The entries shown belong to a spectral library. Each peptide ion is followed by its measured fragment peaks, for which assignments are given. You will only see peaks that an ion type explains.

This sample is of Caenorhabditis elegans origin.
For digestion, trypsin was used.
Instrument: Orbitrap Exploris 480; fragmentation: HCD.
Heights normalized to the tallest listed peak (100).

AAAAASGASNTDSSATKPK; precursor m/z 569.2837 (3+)
129.102	26	y1-H2O
143.081	100	b2
214.118	65	b3
244.165	36	y2
257.158	9	a4
285.156	24	b4
632.314	18	y13^2
667.317	10	y14-NH3^2
675.826	51	y14^2
711.349	44	y15^2
718.407	18	y7
746.863	16	y16^2
782.391	14	y17^2
833.429	14	y8
1135.565	26	y11
Estimated confidence: 99%

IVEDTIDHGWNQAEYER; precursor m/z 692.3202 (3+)
175.119	10	y1
185.164	100	a2
213.159	39	b2
645.281	15	y10^2
645.789	19	y10^2 M+1
702.797	15	y11^2
867.380	17	y14^2
922.880	22	y15-H2O^2
923.395	29	y15-NH3^2
931.900	43	y15^2
932.400	85	y15^2 M+1
981.435	33	y16^2
1095.482	16	y8
1152.501	37	y9
1262.563	11	b11-H2O
Estimated confidence: 99%